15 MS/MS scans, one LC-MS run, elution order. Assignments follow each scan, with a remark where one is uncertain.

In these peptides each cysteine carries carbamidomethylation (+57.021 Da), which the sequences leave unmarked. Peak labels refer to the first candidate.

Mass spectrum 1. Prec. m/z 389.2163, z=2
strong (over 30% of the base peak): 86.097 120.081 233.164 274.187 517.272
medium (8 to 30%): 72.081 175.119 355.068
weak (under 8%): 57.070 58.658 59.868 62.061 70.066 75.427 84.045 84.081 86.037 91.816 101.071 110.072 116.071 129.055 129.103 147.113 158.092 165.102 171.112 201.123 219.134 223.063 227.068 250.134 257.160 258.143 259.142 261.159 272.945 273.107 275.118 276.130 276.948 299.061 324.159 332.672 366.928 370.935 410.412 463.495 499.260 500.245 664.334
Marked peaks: -
Shortlist: unknown

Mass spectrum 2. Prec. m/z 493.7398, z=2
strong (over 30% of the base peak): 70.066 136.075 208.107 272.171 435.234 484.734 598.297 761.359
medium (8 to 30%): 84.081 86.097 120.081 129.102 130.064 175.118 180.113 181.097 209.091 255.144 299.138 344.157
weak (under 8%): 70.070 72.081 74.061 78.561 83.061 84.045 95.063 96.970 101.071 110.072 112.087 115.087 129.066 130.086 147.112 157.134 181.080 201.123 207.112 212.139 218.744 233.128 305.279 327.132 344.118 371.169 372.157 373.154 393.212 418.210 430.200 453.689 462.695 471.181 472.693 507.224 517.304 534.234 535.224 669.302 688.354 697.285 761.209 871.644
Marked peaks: -
Shortlist: no confident match

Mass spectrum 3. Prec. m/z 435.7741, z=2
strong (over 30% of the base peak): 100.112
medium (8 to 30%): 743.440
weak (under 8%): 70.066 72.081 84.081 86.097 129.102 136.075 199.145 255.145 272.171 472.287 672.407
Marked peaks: 86.097 is imm. L/I, 72.081 is imm. V, 84.081 is imm. K-NH3, 129.102 is y1-H2O, 70.066 is imm. P
Shortlist: {"KGITPQVK": 0.40, "other": 0.60}

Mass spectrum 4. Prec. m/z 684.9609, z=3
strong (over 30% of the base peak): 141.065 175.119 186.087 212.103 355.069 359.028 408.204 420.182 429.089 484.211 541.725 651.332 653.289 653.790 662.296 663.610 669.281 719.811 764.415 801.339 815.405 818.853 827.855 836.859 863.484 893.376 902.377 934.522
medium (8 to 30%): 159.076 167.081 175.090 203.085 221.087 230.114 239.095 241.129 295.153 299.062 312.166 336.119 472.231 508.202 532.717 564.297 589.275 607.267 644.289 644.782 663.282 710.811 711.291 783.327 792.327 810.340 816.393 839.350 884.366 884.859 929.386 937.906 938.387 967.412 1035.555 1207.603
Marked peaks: -
Shortlist: not identified
Part of the spectrum fits: YGDTAVLSSATASK (2+, m/z 685.84): 336.119 is b3, 508.202 is b5, 564.297 is y6, 651.332 is y7, 764.415 is y8, 863.484 is y9, 934.522 is y10

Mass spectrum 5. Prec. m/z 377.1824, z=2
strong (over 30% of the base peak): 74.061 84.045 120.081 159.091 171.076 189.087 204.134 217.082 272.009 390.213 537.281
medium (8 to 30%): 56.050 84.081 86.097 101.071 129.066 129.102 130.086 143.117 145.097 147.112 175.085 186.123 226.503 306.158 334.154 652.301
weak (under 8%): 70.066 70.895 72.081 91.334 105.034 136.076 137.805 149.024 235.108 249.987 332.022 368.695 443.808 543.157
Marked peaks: -
Shortlist: no confident match

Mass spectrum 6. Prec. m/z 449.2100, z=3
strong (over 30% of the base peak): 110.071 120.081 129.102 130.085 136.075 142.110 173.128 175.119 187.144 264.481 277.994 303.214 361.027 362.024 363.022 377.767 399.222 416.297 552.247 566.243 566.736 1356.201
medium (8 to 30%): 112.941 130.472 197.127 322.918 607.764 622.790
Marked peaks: -
Shortlist: no confident match

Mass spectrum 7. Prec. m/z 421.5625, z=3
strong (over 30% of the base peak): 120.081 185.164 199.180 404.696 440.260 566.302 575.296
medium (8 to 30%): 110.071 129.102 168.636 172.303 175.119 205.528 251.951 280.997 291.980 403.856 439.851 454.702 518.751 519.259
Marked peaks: -
Shortlist: no peptide assigned

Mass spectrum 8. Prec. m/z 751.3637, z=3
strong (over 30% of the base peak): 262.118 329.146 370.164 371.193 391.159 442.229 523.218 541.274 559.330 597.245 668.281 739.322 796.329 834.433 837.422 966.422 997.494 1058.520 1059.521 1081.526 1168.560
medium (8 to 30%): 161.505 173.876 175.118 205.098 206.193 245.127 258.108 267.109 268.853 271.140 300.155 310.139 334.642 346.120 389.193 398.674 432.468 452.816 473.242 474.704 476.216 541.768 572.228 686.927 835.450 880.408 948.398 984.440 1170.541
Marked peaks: -
Shortlist: unidentified

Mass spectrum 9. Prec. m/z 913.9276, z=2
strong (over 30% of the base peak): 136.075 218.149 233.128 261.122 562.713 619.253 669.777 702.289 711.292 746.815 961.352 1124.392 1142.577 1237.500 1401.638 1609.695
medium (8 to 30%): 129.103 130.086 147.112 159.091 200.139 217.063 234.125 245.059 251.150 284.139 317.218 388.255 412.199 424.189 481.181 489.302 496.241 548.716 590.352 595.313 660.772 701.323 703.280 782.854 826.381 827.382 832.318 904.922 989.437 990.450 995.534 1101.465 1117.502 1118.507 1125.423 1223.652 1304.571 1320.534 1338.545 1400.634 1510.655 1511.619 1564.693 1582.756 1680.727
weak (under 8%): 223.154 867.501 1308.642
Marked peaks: -
Shortlist: not identified

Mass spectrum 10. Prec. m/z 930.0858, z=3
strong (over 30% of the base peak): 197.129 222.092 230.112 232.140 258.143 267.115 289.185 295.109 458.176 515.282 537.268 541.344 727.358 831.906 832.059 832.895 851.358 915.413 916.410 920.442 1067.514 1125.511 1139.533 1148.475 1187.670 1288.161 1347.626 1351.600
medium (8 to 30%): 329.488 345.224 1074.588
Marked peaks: -
Shortlist: unidentified

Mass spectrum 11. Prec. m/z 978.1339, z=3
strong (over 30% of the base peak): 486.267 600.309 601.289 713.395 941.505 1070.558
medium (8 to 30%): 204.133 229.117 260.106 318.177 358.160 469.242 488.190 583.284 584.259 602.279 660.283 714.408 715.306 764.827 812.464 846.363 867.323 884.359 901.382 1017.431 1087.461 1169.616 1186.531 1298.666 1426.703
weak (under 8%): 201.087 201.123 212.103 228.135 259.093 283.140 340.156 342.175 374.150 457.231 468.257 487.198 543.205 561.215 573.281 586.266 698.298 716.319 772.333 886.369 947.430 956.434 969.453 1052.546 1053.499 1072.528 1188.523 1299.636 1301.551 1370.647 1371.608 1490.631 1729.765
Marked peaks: -
Shortlist: no confident match

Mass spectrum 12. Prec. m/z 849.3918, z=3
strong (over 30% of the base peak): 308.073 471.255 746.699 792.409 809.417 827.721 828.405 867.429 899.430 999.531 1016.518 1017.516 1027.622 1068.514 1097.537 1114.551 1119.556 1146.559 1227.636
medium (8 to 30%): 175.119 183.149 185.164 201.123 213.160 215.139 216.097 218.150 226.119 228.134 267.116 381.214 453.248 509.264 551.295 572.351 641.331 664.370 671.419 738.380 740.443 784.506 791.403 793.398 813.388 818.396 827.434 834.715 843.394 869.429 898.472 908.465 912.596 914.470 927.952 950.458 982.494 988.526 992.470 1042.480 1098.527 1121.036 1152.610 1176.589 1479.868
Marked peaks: -
Shortlist: unidentified

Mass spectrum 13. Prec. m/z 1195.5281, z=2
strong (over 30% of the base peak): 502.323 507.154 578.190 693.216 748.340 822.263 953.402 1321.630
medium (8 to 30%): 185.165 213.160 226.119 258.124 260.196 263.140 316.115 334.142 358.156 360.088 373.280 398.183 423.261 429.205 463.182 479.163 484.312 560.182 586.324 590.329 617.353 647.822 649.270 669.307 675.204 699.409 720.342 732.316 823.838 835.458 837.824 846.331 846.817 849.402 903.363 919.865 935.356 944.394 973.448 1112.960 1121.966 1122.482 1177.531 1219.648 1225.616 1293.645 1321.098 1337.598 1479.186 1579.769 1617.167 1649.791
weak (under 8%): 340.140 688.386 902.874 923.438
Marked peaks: -
Shortlist: unidentified

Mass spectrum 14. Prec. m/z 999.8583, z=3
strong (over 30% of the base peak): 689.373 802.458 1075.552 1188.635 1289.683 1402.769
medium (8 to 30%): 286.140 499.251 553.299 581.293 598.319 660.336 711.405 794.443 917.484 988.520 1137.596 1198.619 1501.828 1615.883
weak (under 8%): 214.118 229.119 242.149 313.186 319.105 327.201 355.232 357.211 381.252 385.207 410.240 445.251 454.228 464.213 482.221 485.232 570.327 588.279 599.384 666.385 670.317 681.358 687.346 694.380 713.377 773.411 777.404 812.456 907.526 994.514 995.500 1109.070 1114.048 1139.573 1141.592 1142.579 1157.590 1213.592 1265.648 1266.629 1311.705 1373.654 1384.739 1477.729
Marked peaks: -
Shortlist: unassigned
Part of the spectrum fits: LGDVNVLTISADLPFAQAR (2+, m/z 1000.55): 286.140 is b3, 385.207 is b4, 445.251 is y4, 499.251 is b5, 598.319 is b6, 689.373 is y6, 711.405 is b7, 802.458 is y7, 812.456 is b8, 917.484 is y8, 988.520 is y9, 1075.552 is y10, 1188.635 is y11, 1289.683 is y12, 1402.769 is y13, 1501.828 is y14, 1615.883 is y15

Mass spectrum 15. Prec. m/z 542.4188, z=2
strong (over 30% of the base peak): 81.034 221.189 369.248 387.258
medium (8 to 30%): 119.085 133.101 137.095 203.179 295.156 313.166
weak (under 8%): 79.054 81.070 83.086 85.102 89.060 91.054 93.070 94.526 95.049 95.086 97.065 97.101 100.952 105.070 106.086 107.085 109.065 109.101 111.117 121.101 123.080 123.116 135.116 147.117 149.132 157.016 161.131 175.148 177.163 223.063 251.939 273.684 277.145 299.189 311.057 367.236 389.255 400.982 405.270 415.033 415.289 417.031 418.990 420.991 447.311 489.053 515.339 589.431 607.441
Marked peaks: -
Shortlist: unassigned

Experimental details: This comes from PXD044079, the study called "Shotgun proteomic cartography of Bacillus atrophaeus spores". The sample derives from Bacillus atrophaeus ATCC 9372. Shotgun proteomics was used to catalogue the proteome of Bacillus atrophaeus spores, a biological indicator used to test decontamination procedures. Four spore protein samples were analysed. Sample details: strain: ATCC 9372; material: spores; extract: SDS-PAGE single band, trypsin digest. Protease used: trypsin. Analysis was carried out on Q Exactive HF.